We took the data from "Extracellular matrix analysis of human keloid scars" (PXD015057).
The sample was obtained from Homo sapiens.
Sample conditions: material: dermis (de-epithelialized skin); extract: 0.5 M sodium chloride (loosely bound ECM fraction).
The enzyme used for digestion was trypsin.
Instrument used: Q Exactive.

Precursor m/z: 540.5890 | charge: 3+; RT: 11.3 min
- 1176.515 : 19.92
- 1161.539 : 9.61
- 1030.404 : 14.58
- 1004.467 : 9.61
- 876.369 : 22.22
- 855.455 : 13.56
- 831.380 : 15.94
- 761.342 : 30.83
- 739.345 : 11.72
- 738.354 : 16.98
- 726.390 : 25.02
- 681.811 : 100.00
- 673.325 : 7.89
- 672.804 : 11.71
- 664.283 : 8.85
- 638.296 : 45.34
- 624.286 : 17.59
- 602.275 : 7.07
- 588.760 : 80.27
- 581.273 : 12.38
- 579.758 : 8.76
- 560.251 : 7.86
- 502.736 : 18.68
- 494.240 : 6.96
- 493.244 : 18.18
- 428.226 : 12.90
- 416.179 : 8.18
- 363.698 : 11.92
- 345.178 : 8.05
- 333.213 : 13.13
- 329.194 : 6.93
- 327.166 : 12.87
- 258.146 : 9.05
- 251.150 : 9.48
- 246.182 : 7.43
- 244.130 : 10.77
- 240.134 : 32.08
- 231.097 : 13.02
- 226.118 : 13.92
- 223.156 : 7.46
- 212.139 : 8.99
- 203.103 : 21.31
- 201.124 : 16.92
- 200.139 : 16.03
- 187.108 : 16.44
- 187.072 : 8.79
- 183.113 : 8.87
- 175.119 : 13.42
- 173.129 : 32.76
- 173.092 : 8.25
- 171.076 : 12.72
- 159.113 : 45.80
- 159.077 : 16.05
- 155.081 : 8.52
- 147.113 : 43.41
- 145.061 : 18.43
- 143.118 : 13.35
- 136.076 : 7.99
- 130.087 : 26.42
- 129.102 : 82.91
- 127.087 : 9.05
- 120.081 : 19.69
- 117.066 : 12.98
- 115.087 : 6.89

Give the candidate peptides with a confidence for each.
1) GSLSVGDKDHMC[Carbamidomethyl]SVK, confident, 99%

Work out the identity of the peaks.
681.811 y_12^2, 129.102 y_1-18, 588.760 y_10^2, 159.113 int SV-28, 638.296 y_11^2, 147.113 y_1, 173.129 int SL-28, 240.134 b_3-18, 761.342 y_6, 130.087 y_1-17, 876.369 y_7, 1176.515 y_10, 502.736 y_8^2, 145.061 b_2, 493.244 y_4, 624.286 y_5, 738.354 y_13^2, 201.124 int SL, 187.108 int SV, 333.213 y_3, 117.066 a_2, 327.166 b_4-18, 672.804 y_12-18^2, 244.130 int DK, 1004.467 y_8, 258.146 b_3, 183.113 int SL-18, 579.758 y_10-18^2, 416.179 int GDKD, 345.178 b_4, 560.251 y_9^2, 246.182 y_2

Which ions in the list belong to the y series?
y1, y2, y3, y4, y5, y6, y7, y8, y9, y10, y11, y12 and y13.

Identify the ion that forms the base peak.
The annotation at m/z 681.811 is y_12^2, which stands for the last 12 residues (SVGDKDHMCSVK), charge 2+.